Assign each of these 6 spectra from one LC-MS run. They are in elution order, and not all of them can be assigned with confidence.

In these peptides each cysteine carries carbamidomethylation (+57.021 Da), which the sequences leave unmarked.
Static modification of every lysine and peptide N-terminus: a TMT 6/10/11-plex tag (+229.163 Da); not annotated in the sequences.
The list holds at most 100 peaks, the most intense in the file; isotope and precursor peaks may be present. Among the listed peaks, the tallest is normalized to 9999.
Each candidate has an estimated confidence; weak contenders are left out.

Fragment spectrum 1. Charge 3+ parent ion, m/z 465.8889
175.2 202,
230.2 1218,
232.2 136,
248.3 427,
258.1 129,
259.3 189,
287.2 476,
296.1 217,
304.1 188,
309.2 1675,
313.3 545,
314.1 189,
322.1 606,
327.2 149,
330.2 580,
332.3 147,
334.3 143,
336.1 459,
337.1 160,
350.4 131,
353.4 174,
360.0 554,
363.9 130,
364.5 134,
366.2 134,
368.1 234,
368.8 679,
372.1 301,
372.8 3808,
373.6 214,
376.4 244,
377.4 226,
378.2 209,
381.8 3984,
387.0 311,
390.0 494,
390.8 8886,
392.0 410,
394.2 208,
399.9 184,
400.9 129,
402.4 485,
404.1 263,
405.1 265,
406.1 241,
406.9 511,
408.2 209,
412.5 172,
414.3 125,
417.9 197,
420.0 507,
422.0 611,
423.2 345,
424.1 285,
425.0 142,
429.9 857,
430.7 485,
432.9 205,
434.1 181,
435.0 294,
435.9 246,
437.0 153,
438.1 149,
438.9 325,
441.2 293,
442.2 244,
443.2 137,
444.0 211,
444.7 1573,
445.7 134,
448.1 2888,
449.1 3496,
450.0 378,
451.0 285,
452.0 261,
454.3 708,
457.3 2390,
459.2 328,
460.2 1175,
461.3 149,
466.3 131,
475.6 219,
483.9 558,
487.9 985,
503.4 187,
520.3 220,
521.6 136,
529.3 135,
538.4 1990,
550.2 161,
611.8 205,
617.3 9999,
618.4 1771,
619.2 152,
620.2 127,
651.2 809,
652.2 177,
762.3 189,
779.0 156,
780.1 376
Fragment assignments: -
Interpretation: not identified
Observed mass: 1394.645 Da

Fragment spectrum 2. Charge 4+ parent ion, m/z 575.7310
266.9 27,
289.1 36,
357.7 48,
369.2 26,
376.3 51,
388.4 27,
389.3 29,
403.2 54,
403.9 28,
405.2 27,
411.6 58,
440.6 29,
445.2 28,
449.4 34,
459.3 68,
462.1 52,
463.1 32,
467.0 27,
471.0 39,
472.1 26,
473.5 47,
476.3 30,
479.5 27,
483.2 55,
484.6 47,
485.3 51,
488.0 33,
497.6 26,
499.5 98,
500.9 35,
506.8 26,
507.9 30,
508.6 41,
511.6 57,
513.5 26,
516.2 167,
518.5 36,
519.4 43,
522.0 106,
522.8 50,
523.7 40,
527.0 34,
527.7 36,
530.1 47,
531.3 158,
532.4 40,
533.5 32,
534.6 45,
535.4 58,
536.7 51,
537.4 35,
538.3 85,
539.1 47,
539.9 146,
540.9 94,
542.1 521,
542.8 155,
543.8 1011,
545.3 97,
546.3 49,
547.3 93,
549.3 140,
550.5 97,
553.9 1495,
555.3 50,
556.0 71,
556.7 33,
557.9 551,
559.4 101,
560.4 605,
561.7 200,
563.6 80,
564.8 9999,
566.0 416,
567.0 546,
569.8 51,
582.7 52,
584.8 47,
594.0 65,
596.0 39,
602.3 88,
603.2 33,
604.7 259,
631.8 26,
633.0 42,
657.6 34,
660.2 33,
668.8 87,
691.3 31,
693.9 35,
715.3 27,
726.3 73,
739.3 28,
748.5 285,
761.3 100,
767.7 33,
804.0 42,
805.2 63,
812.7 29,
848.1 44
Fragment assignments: -
Interpretation: not identified
Observed mass: 2298.895 Da

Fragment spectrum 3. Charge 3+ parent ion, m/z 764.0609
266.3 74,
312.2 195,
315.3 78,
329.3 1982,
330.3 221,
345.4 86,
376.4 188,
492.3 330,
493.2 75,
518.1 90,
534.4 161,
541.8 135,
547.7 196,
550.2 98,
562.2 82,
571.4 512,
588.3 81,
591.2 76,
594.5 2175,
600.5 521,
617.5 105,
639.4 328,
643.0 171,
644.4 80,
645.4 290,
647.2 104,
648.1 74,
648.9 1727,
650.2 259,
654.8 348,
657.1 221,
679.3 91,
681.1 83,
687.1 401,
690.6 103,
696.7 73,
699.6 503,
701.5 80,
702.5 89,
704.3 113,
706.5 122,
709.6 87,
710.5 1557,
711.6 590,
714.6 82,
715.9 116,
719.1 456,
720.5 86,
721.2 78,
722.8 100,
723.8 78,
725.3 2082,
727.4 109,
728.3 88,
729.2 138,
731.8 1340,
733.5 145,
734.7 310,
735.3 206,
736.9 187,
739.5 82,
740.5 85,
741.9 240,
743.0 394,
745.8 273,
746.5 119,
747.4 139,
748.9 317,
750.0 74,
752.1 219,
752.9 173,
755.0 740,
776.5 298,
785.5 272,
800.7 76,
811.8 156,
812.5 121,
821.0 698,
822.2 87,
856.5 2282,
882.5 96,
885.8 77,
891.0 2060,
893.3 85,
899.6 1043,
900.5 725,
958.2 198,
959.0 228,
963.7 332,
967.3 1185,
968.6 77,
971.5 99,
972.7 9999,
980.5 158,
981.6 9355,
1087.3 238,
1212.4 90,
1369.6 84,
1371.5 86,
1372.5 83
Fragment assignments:
y3 +PNV	329.3
y4 +Y	492.3
y6 +AS	650.2
b8²⁺	699.6
b10²⁺ +AT	785.5
b11²⁺ +A	821.0
b12²⁺ +A	856.5
b13²⁺ +S	899.6
b14²⁺ +Y	981.6
b16²⁺ +PN	1087.3
b16³⁺	725.3
b10-H2O²⁺	776.5
b13-H2O²⁺	891.0
b13-H2O³⁺	594.5
b14-H2O²⁺	972.7
b14-H2O³⁺	648.9
y4 isotope	493.2
Interpretation: DKNNHCGIATAASYPNV
Match confidence: good, 95%
Monoisotopic mass: 2289.1578 Da
Matched intensity: 66%
Protein match: Cathepsin L2 (CTSV, O60911)
Position in protein: 318-334
Observed mass: 2289.161 Da

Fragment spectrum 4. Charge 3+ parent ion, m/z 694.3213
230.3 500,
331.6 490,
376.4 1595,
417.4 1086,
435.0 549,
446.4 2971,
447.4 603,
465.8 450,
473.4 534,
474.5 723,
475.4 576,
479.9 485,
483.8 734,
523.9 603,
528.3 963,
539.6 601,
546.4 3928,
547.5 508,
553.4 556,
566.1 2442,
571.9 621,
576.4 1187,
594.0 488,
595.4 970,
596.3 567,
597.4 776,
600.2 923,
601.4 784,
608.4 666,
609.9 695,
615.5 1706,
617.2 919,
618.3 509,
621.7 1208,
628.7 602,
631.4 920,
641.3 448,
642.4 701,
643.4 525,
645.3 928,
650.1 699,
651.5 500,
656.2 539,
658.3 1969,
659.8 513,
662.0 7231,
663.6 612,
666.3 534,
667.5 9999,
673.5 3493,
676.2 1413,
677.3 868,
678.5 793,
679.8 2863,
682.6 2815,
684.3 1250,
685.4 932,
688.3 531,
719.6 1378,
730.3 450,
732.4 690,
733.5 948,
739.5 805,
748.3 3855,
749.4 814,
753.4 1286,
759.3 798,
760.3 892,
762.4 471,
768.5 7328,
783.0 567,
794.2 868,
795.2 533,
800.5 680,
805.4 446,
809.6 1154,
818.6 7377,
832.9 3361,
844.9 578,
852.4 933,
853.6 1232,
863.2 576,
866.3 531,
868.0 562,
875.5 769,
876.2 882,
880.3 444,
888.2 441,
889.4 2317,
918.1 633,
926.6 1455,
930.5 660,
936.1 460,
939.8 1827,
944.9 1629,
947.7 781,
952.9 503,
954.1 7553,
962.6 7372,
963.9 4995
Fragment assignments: -
Interpretation: no reliable match
Observed mass: 2079.942 Da

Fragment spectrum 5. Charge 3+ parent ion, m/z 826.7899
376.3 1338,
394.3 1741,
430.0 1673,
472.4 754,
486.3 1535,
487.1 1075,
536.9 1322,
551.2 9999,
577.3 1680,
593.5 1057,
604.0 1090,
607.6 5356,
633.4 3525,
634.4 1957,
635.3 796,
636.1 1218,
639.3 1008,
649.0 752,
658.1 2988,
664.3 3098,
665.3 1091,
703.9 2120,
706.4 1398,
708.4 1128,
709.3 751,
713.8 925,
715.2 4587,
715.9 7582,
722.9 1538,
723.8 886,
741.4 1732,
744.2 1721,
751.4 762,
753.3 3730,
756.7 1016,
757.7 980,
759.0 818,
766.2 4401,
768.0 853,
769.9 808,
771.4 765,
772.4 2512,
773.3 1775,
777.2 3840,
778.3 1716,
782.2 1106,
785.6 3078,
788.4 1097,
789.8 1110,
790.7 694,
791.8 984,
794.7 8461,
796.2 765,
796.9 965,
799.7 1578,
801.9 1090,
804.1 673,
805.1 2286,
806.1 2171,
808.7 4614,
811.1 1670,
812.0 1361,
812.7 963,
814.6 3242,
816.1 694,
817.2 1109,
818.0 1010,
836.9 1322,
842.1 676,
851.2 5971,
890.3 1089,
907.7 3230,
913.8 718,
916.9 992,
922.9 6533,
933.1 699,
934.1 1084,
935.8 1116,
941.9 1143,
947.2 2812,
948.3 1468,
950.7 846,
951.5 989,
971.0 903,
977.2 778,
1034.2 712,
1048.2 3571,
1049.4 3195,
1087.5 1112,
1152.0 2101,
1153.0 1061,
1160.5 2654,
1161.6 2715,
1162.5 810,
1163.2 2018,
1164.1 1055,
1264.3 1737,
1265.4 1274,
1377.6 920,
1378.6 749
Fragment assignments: -
Interpretation: not identified
Observed mass: 2477.348 Da

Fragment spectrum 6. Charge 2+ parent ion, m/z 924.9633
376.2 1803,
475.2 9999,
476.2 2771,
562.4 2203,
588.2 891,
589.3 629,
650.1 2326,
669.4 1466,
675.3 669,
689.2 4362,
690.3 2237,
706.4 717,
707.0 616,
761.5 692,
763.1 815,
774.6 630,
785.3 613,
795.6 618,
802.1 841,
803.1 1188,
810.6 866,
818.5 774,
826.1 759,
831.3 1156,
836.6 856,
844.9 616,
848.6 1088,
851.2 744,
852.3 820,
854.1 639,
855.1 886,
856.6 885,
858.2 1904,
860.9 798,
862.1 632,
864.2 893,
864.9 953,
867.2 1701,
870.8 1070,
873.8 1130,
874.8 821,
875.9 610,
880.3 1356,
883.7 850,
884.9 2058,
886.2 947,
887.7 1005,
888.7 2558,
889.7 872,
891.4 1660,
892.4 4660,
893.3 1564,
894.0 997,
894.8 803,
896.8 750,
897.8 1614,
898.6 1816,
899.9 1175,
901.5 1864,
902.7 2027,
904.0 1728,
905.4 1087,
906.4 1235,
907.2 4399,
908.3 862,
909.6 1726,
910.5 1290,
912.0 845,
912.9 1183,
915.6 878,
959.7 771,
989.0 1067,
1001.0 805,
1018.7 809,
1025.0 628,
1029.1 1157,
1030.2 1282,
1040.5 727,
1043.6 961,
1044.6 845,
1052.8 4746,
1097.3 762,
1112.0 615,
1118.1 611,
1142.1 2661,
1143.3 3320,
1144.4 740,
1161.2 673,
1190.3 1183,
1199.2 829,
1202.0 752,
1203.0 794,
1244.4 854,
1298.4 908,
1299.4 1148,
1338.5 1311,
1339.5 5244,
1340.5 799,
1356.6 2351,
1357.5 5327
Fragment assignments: -
Interpretation: not identified
Observed mass: 1847.912 Da

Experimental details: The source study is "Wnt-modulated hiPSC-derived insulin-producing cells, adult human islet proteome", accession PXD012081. The sample was obtained from Homo sapiens. Cells and islets lysed, FASP digestion, TMT 11-plex labelling, offline basic pH reversed-phase fractionation into 12 fractions; nanoLC (Accucore C18, 2.5 h gradient) on Orbitrap Fusion with multi-notch SPS-MS3 quantification. Sample conditions: run type: fraction series; material: hiPSC-derived pancreatic endocrine cells and adult pancreatic islets (mixed in TMT pool); extract: basic pH reversed-phase peptide fraction. Digested with trypsin. Acquired on Orbitrap Fusion with CID. Fragment tolerance: 0.5 m/z.